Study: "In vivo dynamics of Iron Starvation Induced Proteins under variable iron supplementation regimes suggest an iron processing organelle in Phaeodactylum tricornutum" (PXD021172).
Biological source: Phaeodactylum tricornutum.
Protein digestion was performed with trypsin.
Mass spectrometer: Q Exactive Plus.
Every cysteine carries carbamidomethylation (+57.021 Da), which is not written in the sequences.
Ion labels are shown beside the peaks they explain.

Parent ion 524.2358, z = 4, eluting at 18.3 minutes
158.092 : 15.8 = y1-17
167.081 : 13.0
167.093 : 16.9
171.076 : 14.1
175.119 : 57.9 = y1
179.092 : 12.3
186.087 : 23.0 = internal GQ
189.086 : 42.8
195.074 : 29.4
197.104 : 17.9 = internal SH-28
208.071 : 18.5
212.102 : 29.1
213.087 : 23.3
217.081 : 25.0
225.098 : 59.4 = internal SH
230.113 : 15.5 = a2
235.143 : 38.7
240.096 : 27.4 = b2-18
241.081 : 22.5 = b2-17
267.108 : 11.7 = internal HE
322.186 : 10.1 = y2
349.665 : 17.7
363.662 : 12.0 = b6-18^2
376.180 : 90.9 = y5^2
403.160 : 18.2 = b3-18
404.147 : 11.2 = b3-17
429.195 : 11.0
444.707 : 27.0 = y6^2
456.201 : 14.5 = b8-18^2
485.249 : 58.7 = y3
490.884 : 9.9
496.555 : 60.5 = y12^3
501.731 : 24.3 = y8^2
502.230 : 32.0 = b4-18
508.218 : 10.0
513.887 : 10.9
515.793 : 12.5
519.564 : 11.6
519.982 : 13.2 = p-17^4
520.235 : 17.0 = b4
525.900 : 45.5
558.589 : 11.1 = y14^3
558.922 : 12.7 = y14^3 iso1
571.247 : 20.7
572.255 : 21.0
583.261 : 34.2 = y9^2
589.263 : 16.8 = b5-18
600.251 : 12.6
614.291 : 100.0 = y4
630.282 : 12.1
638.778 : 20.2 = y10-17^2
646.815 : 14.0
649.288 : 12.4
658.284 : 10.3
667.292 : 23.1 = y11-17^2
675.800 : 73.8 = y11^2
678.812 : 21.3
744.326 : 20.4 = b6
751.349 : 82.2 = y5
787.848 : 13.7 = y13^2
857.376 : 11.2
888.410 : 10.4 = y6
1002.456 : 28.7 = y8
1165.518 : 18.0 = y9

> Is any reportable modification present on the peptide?
No, there is none to report.

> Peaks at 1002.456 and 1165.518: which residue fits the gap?
Subtraction gives 163.062, which matches the residue mass of tyrosine (Y) (163.063).

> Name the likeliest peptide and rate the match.
QEYVSHGQYGGHHEYFR
Match confidence: confident

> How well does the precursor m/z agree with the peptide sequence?
Calc. m/z 524.2358, error +0.1 ppm.

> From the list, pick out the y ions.
y1, y2, y3, y4, y5, y6, y8, y9, y11, y12, y13 and y14.